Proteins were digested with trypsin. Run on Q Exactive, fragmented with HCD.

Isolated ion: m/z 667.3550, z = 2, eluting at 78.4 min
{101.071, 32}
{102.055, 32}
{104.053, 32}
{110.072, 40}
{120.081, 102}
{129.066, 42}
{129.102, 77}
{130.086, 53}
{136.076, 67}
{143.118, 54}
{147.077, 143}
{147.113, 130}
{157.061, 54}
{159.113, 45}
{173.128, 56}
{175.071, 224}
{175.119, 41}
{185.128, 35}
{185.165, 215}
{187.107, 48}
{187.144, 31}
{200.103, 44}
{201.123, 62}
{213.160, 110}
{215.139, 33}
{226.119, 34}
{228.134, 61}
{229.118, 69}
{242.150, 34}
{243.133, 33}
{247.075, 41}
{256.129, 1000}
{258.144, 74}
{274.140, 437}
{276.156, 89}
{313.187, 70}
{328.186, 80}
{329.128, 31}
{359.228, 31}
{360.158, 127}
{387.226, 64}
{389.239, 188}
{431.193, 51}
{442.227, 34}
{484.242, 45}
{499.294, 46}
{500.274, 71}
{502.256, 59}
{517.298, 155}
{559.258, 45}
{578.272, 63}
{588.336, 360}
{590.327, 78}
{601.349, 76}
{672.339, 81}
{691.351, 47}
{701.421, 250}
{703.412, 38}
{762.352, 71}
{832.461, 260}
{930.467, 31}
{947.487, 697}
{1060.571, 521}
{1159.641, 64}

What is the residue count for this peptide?
Residue count: 12.

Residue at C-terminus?
Lysine [K].

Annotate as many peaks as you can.
147.113 -> y1, 276.156 -> y2, 389.239 -> y3, 517.298 -> y4, 588.336 -> y5, 701.421 -> y6, 832.461 -> y7, 947.487 -> y8, 1060.571 -> y9, 1159.641 -> y10, 175.071 -> b2, 274.140 -> b3, 387.226 -> b4, 502.256 -> b5, 129.102 -> y1-H2O, 130.086 -> y1-NH3, 258.144 -> y2-H2O, 500.274 -> y4-NH3, 930.467 -> y8-NH3, 157.061 -> b2-H2O, 256.129 -> b3-H2O, 484.242 -> b5-H2O, 147.077 -> a2, 359.228 -> a4, 159.113 -> int SV-CO, 185.128 -> int LA, 185.165 -> int VL-CO, 187.107 -> int SV, 200.103 -> int AQ, 201.123 -> int LD-CO, 213.160 -> int VL, 215.139 -> int LE-CO, 229.118 -> int LD, 242.150 -> int QL, 243.133 -> int LE, 247.075 -> int DM, 313.187 -> int LAQ, 328.186 -> int VLD, 360.158 -> int LDM, 431.193 -> int DMLA, 442.227 -> int AQLE, 101.071 -> Q immonium, 102.055 -> E immonium, 104.053 -> M immonium

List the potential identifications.
  SSVLDMLAQLEK	near certain

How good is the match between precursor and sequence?
The error is -0.3 ppm relative to the theoretical m/z of 667.3552.

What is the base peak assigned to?
The ion b3-H2O gives the peak at m/z 256.129; it corresponds to the first 3 residues (SSV), charge 1+ after loss of water.